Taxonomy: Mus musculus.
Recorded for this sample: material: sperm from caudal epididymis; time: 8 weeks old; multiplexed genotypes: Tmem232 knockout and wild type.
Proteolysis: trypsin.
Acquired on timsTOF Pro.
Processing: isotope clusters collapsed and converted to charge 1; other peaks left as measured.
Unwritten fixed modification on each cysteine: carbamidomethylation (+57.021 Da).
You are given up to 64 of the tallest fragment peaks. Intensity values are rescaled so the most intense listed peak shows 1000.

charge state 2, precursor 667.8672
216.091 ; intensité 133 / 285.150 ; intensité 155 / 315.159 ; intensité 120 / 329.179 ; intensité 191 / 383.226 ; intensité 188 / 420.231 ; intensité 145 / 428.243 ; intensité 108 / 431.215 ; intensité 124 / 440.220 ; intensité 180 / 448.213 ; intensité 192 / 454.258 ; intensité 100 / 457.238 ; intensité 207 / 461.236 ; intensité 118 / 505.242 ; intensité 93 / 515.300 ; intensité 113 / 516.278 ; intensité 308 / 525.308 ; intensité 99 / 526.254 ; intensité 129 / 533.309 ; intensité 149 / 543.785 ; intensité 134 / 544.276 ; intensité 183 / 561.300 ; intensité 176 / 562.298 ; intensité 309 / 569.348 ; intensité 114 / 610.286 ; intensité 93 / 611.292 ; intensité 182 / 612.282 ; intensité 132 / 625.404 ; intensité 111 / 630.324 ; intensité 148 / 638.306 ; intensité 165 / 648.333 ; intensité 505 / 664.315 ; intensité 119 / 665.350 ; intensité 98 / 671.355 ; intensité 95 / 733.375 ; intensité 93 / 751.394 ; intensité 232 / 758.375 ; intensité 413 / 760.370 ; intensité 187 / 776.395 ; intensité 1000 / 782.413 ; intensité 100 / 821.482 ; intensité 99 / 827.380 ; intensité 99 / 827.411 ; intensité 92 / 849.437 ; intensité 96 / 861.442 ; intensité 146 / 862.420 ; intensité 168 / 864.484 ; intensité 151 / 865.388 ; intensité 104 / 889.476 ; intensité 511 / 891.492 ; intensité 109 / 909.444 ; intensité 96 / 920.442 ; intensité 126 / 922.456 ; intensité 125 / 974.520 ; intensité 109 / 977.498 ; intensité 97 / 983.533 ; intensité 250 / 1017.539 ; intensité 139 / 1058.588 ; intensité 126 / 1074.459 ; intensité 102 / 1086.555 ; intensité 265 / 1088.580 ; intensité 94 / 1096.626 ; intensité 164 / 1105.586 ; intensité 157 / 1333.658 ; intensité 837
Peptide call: YGVQLSQIQSVI (very strong, 99%)
Modifications: none
Formula: C60H99N15O19
Monoisotopic mass: 1333.7242 Da
Error: -3.2 ppm
Intensity explained: 37%
Protein's organism: Mus musculus
Stretches of unproven order: Y1-Q4, S10-I12
Peak annotations:
216.091 ; intensité 133 (?) / 285.150 ; intensité 155 (?) / 315.159 ; intensité 120 (?) / 329.179 ; intensité 191 (QLS internal) / 383.226 ; intensité 188 (?) / 420.231 ; intensité 145 (?) / 428.243 ; intensité 108 (y4-H2O) / 431.215 ; intensité 124 (?) / 440.220 ; intensité 180 (?) / 448.213 ; intensité 192 (b4) / 454.258 ; intensité 100 (?) / 457.238 ; intensité 207 (QLSQ internal) / 461.236 ; intensité 118 (?) / 505.242 ; intensité 93 (?) / 515.300 ; intensité 113 (?) / 516.278 ; intensité 308 (?) / 525.308 ; intensité 99 (?) / 526.254 ; intensité 129 (?) / 533.309 ; intensité 149 (a5) / 543.785 ; intensité 134 (?) / 544.276 ; intensité 183 (b5-NH3) / 561.300 ; intensité 176 (b5) / 562.298 ; intensité 309 (?) / 569.348 ; intensité 114 (?) / 610.286 ; intensité 93 (?) / 611.292 ; intensité 182 (?) / 612.282 ; intensité 132 (?) / 625.404 ; intensité 111 (?) / 630.324 ; intensité 148 (b6-H2O) / 638.306 ; intensité 165 (?) / 648.333 ; intensité 505 (b6) / 664.315 ; intensité 119 (?) / 665.350 ; intensité 98 (?) / 671.355 ; intensité 95 (?) / 733.375 ; intensité 93 (?) / 751.394 ; intensité 232 (?) / 758.375 ; intensité 413 (b7-H2O) / 760.370 ; intensité 187 (?) / 776.395 ; intensité 1000 (b7) / 782.413 ; intensité 100 (?) / 821.482 ; intensité 99 (?) / 827.380 ; intensité 99 (?) / 827.411 ; intensité 92 (?) / 849.437 ; intensité 96 (?) / 861.442 ; intensité 146 (?) / 862.420 ; intensité 168 (?) / 864.484 ; intensité 151 (?) / 865.388 ; intensité 104 (?) / 889.476 ; intensité 511 (b8) / 891.492 ; intensité 109 (?) / 909.444 ; intensité 96 (?) / 920.442 ; intensité 126 (?) / 922.456 ; intensité 125 (?) / 974.520 ; intensité 109 (?) / 977.498 ; intensité 97 (?) / 983.533 ; intensité 250 (?) / 1017.539 ; intensité 139 (b9) / 1058.588 ; intensité 126 (?) / 1074.459 ; intensité 102 (?) / 1086.555 ; intensité 265 (b10-H2O) / 1088.580 ; intensité 94 (?) / 1096.626 ; intensité 164 (y10-H2O) / 1105.586 ; intensité 157 (?) / 1333.658 ; intensité 837 (?)